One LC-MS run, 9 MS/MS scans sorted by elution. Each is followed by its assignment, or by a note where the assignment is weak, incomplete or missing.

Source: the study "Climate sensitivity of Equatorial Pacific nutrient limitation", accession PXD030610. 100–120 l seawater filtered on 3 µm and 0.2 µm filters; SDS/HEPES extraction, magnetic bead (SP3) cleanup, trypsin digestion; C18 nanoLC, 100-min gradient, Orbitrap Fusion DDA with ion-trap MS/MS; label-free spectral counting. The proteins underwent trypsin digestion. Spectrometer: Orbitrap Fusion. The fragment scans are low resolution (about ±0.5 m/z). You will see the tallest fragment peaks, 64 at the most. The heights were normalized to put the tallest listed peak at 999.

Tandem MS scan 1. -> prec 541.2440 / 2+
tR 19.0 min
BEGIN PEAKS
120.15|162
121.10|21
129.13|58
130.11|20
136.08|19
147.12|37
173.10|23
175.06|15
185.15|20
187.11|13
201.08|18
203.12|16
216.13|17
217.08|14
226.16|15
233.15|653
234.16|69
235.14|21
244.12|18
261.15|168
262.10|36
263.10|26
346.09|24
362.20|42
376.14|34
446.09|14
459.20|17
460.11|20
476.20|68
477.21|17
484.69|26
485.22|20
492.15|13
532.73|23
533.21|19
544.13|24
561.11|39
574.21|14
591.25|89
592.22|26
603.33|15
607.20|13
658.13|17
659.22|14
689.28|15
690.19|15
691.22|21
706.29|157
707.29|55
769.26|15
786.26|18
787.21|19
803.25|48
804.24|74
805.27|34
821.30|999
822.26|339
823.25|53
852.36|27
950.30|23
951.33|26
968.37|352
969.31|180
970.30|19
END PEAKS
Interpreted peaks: {"262.10": "y2", "821.30": "y7", "968.37": "y8", "484.69": "y8 2+", "261.15": "b2", "804.24": "y7-NH3", "950.30": "y8-H2O", "951.33": "y8-NH3", "233.15": "a2", "706.29": "y6 or b6", "805.27": "y7-NH3 13C", "822.26": "y7 13C", "969.31": "y8 13C"}
Best candidate: LM(ox)DVC(cam)ANSR (0.95)

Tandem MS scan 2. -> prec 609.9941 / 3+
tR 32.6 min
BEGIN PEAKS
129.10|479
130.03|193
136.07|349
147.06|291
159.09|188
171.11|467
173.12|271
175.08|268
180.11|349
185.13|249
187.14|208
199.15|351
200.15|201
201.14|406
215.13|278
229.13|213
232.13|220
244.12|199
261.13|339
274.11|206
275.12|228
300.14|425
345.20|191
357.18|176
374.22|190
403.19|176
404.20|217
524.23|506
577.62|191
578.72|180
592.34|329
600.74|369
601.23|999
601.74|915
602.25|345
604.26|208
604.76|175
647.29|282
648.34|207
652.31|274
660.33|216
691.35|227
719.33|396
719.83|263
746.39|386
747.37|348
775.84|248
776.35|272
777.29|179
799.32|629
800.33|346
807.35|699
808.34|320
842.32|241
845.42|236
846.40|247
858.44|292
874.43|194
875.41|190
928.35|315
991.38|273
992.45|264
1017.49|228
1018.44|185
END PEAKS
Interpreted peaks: no ion series assigned
Best candidate: unknown

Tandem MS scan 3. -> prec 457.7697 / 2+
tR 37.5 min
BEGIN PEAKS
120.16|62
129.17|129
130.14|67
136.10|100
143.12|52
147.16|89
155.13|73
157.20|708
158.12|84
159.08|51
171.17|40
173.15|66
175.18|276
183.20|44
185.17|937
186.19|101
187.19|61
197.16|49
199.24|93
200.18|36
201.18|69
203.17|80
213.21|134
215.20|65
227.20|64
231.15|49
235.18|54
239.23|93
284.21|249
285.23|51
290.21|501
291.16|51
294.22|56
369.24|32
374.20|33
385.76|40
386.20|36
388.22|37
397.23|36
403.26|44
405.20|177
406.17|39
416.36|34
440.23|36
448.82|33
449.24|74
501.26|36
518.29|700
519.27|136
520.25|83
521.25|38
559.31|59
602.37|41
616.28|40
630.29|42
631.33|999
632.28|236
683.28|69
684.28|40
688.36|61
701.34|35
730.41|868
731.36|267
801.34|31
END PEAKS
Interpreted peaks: no ion series assigned
Best candidate: no confident match

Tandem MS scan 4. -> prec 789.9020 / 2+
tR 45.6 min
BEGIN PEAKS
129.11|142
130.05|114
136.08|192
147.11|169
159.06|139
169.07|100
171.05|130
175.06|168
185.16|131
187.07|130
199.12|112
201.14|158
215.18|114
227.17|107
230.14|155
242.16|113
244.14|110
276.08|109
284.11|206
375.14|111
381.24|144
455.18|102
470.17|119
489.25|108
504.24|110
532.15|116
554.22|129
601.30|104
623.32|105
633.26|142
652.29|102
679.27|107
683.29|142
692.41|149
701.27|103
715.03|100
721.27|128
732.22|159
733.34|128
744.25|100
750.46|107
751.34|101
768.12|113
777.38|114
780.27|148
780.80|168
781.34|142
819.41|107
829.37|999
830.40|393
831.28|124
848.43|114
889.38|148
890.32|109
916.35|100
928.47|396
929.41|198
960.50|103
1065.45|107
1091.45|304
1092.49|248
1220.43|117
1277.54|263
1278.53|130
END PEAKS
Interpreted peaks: no ion series assigned
Best candidate: unassigned

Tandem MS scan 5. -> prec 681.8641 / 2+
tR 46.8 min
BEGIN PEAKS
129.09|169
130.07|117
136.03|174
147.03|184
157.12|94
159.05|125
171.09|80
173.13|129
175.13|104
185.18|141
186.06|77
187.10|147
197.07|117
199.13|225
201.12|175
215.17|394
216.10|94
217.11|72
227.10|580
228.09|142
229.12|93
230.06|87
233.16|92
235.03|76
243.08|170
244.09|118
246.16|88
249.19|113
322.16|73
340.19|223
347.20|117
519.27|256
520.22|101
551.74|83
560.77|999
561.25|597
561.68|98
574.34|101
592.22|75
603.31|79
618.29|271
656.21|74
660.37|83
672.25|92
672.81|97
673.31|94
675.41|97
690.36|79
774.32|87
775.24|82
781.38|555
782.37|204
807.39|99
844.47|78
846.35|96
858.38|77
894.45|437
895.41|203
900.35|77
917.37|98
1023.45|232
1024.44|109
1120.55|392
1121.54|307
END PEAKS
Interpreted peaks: {"147.03": "y1", "246.16": "y2", "347.20": "y3", "519.27": "y5", "618.29": "y6", "781.38": "y7", "894.45": "y8", "1023.45": "y9", "1120.55": "y10", "560.77": "y10 2+", "243.08": "b2", "340.19": "b3", "844.47": "b7", "129.09": "y1-H2O", "322.16": "b3-H2O", "215.17": "a2", "672.81": "precursor-H2O 2+", "136.03": "imm. Y", "520.22": "y5 13C", "782.37": "y7 13C", "895.41": "y8 13C", "1024.44": "y9 13C", "1121.54": "y10 13C"}
Best candidate: ELPEIYVGDTVK (0.99)

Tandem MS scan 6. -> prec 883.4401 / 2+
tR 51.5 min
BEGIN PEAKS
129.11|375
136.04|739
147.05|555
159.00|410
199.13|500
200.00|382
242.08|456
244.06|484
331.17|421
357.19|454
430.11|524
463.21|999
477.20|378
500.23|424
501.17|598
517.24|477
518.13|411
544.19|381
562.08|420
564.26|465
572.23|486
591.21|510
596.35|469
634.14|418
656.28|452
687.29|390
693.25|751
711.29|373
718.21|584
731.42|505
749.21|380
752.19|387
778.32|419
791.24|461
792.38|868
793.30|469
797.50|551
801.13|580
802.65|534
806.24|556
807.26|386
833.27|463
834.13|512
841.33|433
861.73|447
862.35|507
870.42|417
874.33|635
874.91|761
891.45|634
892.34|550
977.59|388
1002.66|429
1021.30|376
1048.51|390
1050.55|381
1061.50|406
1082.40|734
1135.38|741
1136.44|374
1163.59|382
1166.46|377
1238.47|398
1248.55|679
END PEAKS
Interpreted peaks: {"463.21": "y5", "562.08": "y6", "693.25": "y7", "792.38": "y8", "891.45": "y9", "1135.38": "y11", "1248.55": "y12", "874.33": "precursor-H2O 2+", "793.30": "y8 13C", "1136.44": "y11 13C"}
Best candidate: ISTSEIDEVVMVGGSSR (0.90)

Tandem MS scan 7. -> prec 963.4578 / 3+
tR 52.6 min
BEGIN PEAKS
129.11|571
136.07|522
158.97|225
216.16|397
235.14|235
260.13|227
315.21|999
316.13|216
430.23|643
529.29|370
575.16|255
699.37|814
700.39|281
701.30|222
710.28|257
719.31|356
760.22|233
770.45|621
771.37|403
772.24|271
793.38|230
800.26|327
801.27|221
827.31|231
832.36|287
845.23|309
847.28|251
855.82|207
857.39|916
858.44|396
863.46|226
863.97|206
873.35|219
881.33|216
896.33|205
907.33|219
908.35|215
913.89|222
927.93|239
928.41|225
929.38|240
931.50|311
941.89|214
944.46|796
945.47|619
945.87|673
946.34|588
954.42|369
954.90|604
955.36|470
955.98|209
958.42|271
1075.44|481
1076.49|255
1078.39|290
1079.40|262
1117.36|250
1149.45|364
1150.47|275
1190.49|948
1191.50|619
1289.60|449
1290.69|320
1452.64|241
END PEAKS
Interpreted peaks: {"315.21": "y3", "430.23": "y4", "529.29": "y5", "699.37": "y7", "770.45": "y8", "857.39": "y9", "944.46": "y10", "1075.44": "y11", "1190.49": "y12", "1289.60": "y13", "1452.64": "y14", "941.89": "y19 2+", "216.16": "b2", "1078.39": "b10", "1149.45": "b11", "575.16": "b11 2+", "719.31": "b14 2+", "800.26": "b15 2+", "907.33": "b17 2+", "129.11": "y1-H2O", "710.28": "b14-NH3 2+ or b14-H2O 2+", "136.07": "imm. Y", "700.39": "y7 13C", "771.37": "y8 13C", "858.44": "y9 13C", "1076.49": "y11 13C", "1150.47": "b11 13C", "1191.50": "y12 13C", "1290.69": "y13 13C"}
Best candidate: SKPFNDGFNAATGEYVDMSSAGIVDPAK (0.99)

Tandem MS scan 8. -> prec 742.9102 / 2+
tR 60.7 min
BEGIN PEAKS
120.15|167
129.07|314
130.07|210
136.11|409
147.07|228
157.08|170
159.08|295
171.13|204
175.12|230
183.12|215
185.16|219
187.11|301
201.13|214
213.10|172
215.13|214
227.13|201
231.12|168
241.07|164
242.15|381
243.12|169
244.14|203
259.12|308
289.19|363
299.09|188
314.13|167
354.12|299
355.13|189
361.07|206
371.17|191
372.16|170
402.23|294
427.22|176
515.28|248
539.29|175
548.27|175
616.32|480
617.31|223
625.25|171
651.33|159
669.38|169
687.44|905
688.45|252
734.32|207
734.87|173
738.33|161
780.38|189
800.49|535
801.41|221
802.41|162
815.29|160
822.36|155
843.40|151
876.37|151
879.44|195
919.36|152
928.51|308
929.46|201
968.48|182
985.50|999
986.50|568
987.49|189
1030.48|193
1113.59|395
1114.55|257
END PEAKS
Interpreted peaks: {"175.12": "y1", "289.19": "y3", "402.23": "y4", "515.28": "y5", "616.32": "y6", "687.44": "y7", "800.49": "y8", "928.51": "y9", "985.50": "y10", "1113.59": "y11", "259.12": "b2", "372.16": "b3", "157.08": "y1-H2O", "215.13": "y2-NH3", "241.07": "b2-H2O", "354.12": "b3-H2O", "539.29": "b5-H2O", "780.38": "b7-H2O", "231.12": "a2", "669.38": "y7-H2O or y13-H2O 2+", "617.31": "y6 13C", "688.45": "y7 13C", "801.41": "y8 13C", "929.46": "y9 13C", "986.50": "y10 13C", "1114.55": "y11 13C"}
Best candidate: EELQGQIATLLGGR (0.99)

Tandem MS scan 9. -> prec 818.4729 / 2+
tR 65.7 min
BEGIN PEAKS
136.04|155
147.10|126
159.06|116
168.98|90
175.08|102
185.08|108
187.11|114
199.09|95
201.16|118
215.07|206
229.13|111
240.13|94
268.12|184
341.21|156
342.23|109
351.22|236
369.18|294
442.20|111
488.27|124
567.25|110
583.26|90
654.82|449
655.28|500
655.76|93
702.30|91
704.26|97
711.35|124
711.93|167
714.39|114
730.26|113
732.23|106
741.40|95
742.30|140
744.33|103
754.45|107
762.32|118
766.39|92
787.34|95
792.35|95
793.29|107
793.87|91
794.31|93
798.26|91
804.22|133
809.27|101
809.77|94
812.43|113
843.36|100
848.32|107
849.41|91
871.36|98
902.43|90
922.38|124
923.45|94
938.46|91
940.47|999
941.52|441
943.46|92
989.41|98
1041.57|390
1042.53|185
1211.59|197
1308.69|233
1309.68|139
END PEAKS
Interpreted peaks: {"147.10": "y1", "488.27": "y4", "714.39": "y6", "843.36": "y7", "940.47": "y8", "1041.57": "y9", "1211.59": "y11", "1308.69": "y12", "655.28": "y12 2+", "711.35": "y13 2+", "215.07": "b2", "793.29": "b8", "922.38": "b9", "583.26": "y5-H2O", "187.11": "a2", "567.25": "a6", "809.27": "precursor-H2O 2+", "941.52": "y8 13C", "1042.53": "y9 13C", "1309.68": "y12 13C"}
Best candidate: VDLPGLTPELINNLK (0.99)